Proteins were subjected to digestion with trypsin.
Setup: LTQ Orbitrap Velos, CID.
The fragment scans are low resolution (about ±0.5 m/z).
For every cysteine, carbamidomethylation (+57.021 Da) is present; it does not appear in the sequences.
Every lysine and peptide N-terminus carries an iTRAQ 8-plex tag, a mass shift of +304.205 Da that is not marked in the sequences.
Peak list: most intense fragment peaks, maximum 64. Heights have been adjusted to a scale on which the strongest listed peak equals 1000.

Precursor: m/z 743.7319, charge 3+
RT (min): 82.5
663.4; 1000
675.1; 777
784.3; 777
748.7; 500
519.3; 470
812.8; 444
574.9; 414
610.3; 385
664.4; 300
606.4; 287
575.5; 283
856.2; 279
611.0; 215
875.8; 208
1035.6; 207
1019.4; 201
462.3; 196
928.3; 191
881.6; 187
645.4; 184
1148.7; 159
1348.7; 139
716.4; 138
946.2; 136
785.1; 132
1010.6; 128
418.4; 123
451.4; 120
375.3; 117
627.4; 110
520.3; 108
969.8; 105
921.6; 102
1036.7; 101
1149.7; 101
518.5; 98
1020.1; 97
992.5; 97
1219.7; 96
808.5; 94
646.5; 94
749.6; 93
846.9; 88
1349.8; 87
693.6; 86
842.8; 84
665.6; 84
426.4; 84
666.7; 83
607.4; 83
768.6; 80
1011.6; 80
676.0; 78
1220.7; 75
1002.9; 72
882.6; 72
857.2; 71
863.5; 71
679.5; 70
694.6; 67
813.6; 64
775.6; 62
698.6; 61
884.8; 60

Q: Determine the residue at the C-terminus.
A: It is arginine (R).

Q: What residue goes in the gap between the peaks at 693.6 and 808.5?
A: Delta = 114.9; match: aspartate (D) (residue mass 115.0).

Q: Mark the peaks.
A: y3 375.3; y4 462.3; y5 519.3; y6 606.4; y7 663.4; y9 881.6; y10 1010.6; b1 418.4; b4 693.6; b5 808.5; b6 921.6; b7 1035.6; b8 1148.7; b8(2+) 574.9; b9 1219.7; b9(2+) 610.3; b10 1348.7; b10(2+) 675.1; b11(2+) 748.7; b12(2+) 784.3; b13(2+) 812.8; b14(2+) 856.2; b15(2+) 884.8; b16(2+) 928.3; y8-H2O 716.4; y9-H2O 863.5; y10-H2O 992.5; b17-H2O(2+) 969.8; y5+i 520.3; y6+i 607.4; y7+i 664.4; y9+i 882.6; y10+i 1011.6; b7+i 1036.7; b8+i 1149.7; b9+i 1220.7; b10+i 1349.8

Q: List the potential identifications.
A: LGFADLNLAEFAGSGSTVR - firm

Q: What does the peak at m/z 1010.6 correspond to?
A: At m/z 1010.6: y10, corresponding to the last 10 residues (EFAGSGSTVR), charge 1+.

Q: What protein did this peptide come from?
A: Estrogen-induced osteoclastogenesis regulator 1 (Eeig1, M0RAC2, Rattus norvegicus), residues 116 to 134.